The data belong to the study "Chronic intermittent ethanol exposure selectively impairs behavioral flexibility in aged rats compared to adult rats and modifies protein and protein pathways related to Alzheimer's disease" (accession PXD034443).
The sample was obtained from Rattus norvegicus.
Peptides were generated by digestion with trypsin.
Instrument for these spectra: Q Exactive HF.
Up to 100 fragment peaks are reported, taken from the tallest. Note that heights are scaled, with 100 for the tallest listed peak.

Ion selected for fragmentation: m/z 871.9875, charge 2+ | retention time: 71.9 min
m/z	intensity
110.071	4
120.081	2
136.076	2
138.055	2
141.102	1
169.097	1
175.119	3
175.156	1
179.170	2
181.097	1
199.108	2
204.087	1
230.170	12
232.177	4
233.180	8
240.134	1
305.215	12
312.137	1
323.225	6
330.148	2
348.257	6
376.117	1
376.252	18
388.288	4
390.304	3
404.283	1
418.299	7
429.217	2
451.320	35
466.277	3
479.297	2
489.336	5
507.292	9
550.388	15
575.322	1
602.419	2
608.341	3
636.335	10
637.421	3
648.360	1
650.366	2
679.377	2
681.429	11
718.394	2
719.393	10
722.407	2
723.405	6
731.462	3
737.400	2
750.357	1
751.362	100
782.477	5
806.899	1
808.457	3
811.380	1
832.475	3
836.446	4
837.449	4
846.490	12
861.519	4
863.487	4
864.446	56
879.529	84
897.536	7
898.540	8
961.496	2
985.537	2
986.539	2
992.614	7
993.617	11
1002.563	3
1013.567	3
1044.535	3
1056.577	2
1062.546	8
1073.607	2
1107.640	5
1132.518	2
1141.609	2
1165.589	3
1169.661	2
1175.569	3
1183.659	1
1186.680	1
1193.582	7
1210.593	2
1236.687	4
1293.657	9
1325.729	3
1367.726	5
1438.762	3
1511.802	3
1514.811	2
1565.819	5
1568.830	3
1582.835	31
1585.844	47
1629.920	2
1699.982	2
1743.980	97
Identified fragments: 751.36 = b4 | 879.53 = y5 | 864.45 = b5 | 451.32 = y1 | 376.25 = b1 | 550.39 = y2 | 305.22 = whole tag | 681.43 = y3 | 636.34 = b3 | 507.29 = b2 | 1062.55 = b7 | 992.61 = y6 | 1193.58 = b8 | 348.26 = a1 | 1107.64 = y7 | 782.48 = y4 | 1367.73 = y9 | 837.45 = a5 iso1 | 1236.69 = y8 | 836.45 = a5 | 861.52 = y5-18 | 608.34 = a3 | 1044.54 = b7-18 | 1165.59 = a8 | 1175.57 = b8-18 | 961.50 = b6 | 199.11 = PT internal | 330.15 = PTM internal | 429.22 = PTMV internal | 479.30 = a2 | 376.12 = MED internal | 181.10 = PT-18 internal | 312.14 = PTM-18 internal
Interpretation: [TMTpro]-AMEDIPTMVK[TMTpro]
Est. probability: 99%
PTMs: a TMTpro tag on the N-terminus and a TMTpro tag on K10
Elemental formula: C64[13C]14H133N13[15N]4O22S2
Share of listed intensity explained: 52%
Bond coverage: 9 of 9
Organism: Rattus norvegicus
Precursor neutral mass: 1741.960 Da